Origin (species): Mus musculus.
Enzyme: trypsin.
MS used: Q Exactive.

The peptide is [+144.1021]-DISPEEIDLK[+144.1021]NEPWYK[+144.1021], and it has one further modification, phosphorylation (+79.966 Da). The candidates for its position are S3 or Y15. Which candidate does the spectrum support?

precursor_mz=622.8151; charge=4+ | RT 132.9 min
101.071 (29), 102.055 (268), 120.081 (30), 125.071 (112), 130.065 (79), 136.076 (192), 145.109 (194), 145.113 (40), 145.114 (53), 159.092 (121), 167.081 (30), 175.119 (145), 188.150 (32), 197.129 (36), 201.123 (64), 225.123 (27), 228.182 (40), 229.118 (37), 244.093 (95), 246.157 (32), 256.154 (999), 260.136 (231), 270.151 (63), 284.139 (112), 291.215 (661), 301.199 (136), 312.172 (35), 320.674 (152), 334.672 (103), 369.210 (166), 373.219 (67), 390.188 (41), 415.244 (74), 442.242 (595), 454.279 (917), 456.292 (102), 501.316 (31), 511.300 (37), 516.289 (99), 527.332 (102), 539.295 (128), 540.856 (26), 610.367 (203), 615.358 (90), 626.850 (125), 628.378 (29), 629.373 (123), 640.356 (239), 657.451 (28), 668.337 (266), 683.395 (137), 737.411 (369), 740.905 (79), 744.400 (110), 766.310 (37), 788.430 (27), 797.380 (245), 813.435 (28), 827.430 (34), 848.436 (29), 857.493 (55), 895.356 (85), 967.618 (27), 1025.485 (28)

[+144.1021]-DIS[+79.9663]PEEIDLK[+144.1021]NEPWYK[+144.1021], with S3 as the site. Ion evidence (y2 at 454.279, y3 at 640.356 and y4 at 737.411) fits S3, not Y15.

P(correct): 99%
What each peak is:
291.215: y1
454.279: y2
640.356: y3
737.411: y4
369.210: y4^2
626.850: y7^2
683.395: y8^2
740.905: y9^2
260.136: b1
373.219: b2
766.310: b5
895.356: b6
312.172: y3-NH3^2
848.436: y5-H2O
442.242: b3-H3PO4
539.295: b4-H3PO4
668.337: b5-H3PO4
797.380: b6-H3PO4
1025.485: b8-H3PO4
827.430: b12-H3PO4^2
201.123: ID-CO internal
229.118: ID internal
244.093: NE internal
284.139: PW internal
501.316: DLK[+144.1021] internal
516.289: K[+144.1021]NE internal
615.358: DLK[+144.1021]N internal
629.373: LK[+144.1021]NE internal
102.055: immonium E
136.076: immonium Y
159.092: immonium W
145.109: cleaved tag